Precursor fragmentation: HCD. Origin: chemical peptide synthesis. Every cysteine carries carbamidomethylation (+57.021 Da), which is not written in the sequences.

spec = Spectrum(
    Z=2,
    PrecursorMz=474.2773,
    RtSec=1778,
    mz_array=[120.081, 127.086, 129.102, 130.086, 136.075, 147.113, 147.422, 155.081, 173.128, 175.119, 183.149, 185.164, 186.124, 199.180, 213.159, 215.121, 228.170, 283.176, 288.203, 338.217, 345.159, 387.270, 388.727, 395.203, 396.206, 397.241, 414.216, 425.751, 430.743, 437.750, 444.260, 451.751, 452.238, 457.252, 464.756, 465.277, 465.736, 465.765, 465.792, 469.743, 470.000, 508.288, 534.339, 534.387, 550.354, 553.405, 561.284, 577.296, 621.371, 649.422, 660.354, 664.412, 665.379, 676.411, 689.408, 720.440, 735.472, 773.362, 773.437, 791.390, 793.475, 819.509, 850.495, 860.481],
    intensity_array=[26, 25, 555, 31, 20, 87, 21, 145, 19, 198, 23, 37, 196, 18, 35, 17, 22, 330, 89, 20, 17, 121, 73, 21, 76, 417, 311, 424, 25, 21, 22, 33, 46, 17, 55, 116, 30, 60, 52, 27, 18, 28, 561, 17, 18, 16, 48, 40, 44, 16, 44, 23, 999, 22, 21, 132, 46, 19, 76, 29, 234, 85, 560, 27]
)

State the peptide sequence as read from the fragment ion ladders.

A neutral mass of 946.540 Da follows from the precursor at m/z 474.2773 with charge 2+.

y series, C-terminal end first, starting from the mass of water plus a proton (19.018):
y1 175.119: +156.101 = R
y2 288.203: +113.084 = L/I
y3 387.270: +99.067 = V
y4 534.339: +147.069 = F
y5 665.379: +131.040 = M
y6 793.475: +128.096 = K
y7 850.495: +57.020 = G
What is left from the last y ion to MH+: 97.05 = P

Start at 1.007 (a proton) and follow the b series from the N-terminus:
b2 155.081: +154.074 = a gap, perhaps G + P
b3 283.176: +128.095 = K
b4 414.216: +131.040 = M
b5 561.284: +147.068 = F
b6 660.354: +99.070 = V
b7 773.437: +113.083 = L/I
Delta mass, final b ion to full peptide (MH+ minus water): 156.10 = R

So the match is PGKMFVLR, and its mass works out to 946.542 Da. Telling L from I takes more than these masses.

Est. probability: 99%
Fragment assignments:
| m/z | ion |
|---|---|
| 120.081 | Imm-F |
| 127.086 | a2 |
| 155.081 | b2 |
| 175.119 | y1 |
| 185.164 | internal VL-CO |
| 186.124 | internal GK |
| 213.159 | internal VL |
| 283.176 | b3 |
| 288.203 | y2 |
| 387.270 | y3 |
| 388.727 | y6-NH3 2+ |
| 396.206 | b4-H2O |
| 397.241 | y6 2+ |
| 414.216 | b4 |
| 425.751 | y7 2+ |
| 465.277 | precursor-H2O 2+ |
| 465.765 | precursor-NH3 2+ |
| 534.339 | y4 |
| 561.284 | b5 |
| 660.354 | b6 |
| 665.379 | y5 |
| 773.437 | b7 |
| 793.475 | y6 |
| 850.495 | y7 |